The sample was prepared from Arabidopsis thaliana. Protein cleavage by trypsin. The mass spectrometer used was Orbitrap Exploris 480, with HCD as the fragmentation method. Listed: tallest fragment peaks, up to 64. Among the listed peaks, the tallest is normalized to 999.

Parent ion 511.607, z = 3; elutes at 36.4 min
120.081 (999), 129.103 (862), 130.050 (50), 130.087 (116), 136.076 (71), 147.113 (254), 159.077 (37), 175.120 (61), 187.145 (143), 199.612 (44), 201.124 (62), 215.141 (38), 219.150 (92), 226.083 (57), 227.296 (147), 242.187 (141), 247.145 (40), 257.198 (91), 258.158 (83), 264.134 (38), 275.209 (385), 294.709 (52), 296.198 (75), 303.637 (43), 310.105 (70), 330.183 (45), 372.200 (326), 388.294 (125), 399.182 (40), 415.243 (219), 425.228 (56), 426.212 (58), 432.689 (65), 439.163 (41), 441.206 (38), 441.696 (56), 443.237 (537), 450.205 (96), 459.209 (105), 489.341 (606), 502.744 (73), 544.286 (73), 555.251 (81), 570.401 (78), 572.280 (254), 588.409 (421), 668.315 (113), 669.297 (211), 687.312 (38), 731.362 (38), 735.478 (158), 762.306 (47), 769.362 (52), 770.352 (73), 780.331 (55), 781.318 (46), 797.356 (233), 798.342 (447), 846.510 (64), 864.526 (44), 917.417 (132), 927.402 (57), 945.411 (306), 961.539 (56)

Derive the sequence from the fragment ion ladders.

The 3+ precursor at m/z 511.607 corresponds to a neutral mass of 1531.799 Da.

y series | from C-terminus | start H2O + H+ (19.018):
y1 147.113: +128.095 = K
y2 275.209: +128.096 = K
y3 388.294: +113.085 = L/I
y4 489.341: +101.047 = T
y5 588.409: +99.068 = V
y6 735.478: +147.069 = F
y7 864.526: +129.048 = E
y8 961.539: +97.013 = N(-17.03)
Taking the last y ion from MH+ leaves 571.27 = a gap (residues unknown)

b-ion series, N-terminus onward, starting at 1.007 (a proton):
b2 258.158: +257.151 = a gap that may be E + K, or R + T (this step gives no order)
b3 372.200: +114.042 = N
b4 443.237: +71.037 = A
b5 572.280: +129.043 = E
b6 669.297: +97.017 = N(-17.03)
b7 798.342: +129.045 = E
b8 945.411: +147.069 = F

These steps get as far as [257.151 Da]NAEN[Ammonia-loss]EFVTLKK, leaving the gaps open. L stands for leucine or isoleucine, which have the same mass.

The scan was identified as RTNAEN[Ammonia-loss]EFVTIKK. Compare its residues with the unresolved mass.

257.151 Da is RT, whose residues add up to 257.149.
Its calculated mass is 1531.799 Da, and the precursor gives 1531.799.

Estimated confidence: probable, 90%
Peaks accounted for: 120.081 = imm(F), 129.103 = y1-H2O, 130.087 = y1-NH3, 147.113 = y1, 187.145 = int(TI-CO), 201.124 = int(VT), 215.141 = int(TI), 219.150 = int(FV-CO), 242.187 = int(IK), 247.145 = int(FV), 257.198 = y2-H2O, 258.158 = b2, 275.209 = y2, 294.709 = y5²⁺, 372.200 = b3, 388.294 = y3, 415.243 = a4, 425.228 = b4-H2O, 426.212 = b4-NH3, 443.237 = b4, 489.341 = y4, 544.286 = a5, 555.251 = b5-NH3, 570.401 = y5-H2O, 572.280 = b5, 588.409 = y5, 669.297 = b6, 735.478 = y6, 780.331 = b7-H2O, 781.318 = b7-NH3, 798.342 = b7, 846.510 = y7-H2O, 864.526 = y7, 917.417 = a8, 927.402 = b8-H2O, 945.411 = b8, 961.539 = y8